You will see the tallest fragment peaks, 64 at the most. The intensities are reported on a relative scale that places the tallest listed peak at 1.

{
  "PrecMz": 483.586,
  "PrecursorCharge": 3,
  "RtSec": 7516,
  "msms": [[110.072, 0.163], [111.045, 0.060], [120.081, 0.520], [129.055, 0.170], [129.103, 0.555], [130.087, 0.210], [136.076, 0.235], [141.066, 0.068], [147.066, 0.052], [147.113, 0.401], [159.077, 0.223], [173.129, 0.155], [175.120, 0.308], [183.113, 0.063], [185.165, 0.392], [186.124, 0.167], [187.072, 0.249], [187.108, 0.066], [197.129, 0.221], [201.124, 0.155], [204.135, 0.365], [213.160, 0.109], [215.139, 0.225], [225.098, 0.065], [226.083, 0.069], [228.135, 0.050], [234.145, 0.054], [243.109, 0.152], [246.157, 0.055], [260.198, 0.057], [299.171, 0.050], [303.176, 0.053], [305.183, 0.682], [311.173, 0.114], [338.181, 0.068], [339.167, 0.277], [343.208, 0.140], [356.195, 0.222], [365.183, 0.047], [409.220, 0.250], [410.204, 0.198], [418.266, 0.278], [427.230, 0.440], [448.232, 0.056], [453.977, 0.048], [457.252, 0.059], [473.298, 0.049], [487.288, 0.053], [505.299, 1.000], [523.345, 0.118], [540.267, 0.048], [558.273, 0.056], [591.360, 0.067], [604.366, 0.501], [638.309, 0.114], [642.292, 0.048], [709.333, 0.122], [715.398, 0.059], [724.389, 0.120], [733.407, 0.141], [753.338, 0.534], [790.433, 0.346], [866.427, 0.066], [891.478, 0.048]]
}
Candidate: QNLAMTGEVSLTGK
How sure: 99%
Modifications: none; Observed mass: 1447.736 Da; Order not shown by the fragments: Q1-N2
Ions assigned: 505.299 y5, 305.183 y3, 129.103 y1-H2O, 604.366 y6, 427.230 b4, 147.113 y1, 204.135 y2, 790.433 y8, 418.266 y4, 339.167 b3-NH3, 409.220 b4-H2O, 187.072 internal-GE, 215.139 internal-LT, 159.077 internal-TG, 356.195 b3, 197.129 internal-LT-H2O, 130.087 y1-NH3, 410.204 b4-NH3, 186.124 y2-H2O, 201.124 y4-NH3++, 243.109 b2, 733.407 y7, 226.083 b2-NH3, 141.066 internal-TG-H2O, 338.181 b3-H2O, 187.108 y2-NH3, 225.098 b2-H2O, 715.398 y7-H2O, 558.273 b5, 487.288 y5-H2O, 299.171 internal-NLA, 228.135 internal-NL, 540.267 b5-H2O, 642.292 b6-NH3, 891.478 y9

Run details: The biological material was derived from Homo sapiens. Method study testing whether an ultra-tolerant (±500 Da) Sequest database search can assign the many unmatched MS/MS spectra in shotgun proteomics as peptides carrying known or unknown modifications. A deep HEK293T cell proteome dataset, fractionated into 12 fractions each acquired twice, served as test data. Sample conditions: strain: HEK293T; material: cells; method: Q Exactive, data-dependent MS/MS. Digested with trypsin. MS/MS fragmentation: HCD.